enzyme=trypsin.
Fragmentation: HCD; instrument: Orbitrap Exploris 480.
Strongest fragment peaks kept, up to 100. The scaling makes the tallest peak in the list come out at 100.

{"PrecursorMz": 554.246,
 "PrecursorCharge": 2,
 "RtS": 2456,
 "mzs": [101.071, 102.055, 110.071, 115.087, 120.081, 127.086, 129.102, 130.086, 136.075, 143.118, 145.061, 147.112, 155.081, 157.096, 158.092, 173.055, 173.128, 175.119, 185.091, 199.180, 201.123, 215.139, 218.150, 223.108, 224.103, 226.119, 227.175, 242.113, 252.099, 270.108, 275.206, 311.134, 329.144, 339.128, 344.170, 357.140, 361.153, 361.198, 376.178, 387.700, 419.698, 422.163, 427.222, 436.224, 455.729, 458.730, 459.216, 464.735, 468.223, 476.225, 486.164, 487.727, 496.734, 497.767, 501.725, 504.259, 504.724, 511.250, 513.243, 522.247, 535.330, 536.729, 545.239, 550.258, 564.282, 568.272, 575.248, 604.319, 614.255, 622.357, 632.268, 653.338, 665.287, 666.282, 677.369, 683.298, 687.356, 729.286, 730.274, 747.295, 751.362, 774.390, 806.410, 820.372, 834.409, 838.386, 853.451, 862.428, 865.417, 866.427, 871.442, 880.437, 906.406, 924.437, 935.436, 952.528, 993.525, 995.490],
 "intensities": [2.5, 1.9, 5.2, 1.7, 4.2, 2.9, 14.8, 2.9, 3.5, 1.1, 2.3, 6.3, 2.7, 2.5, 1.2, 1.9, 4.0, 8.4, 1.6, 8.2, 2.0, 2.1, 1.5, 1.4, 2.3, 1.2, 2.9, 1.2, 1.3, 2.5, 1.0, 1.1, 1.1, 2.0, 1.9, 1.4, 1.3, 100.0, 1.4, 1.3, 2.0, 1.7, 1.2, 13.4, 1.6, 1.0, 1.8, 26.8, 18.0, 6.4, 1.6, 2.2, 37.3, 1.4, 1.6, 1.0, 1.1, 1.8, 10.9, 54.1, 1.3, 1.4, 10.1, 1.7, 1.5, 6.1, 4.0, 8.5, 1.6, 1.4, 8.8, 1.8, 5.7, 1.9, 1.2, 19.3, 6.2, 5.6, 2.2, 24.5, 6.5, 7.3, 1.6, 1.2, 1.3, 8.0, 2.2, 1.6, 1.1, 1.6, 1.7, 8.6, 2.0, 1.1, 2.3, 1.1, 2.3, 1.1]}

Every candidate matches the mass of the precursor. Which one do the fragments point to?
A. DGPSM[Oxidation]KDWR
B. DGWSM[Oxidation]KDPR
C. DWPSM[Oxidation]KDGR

DGPSM[Oxidation]KDWR (A).

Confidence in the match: 0.99
Assignments: 127.086 (int GP-28); 145.061 (a2); 155.081 (int GP); 157.096 (int PS-28); 158.092 (y1-17); 173.055 (b2); 175.119 (y1); 185.091 (int PS); 242.113 (a3); 252.099 (b3-18); 270.108 (b3); 329.144 (a4); 339.128 (b4-18); 344.170 (y2-17); 357.140 (b4); 361.198 (y2); 376.178 (y5^2); 387.700 (y6-64^2); 419.698 (y6^2); 436.224 (y7-64^2); 459.216 (y7-18^2); 464.735 (y8-64^2); 468.223 (y7^2); 476.225 (y3); 486.164 (b5-18); 487.727 (y8-18^2); 496.734 (y8^2); 522.247 (p-64^2); 545.239 (p-18^2); 568.272 (b6-64); 575.248 (int PSM[Oxidation]KD); 604.319 (y4); 614.255 (b6-18); 632.268 (b6); 683.298 (b7-64); 687.356 (y5-64); 729.286 (b7-18); 730.274 (b7-17); 747.295 (b7); 774.390 (y6-64); 820.372 (y6-18); 838.386 (y6); 871.442 (y7-64); 935.436 (y7)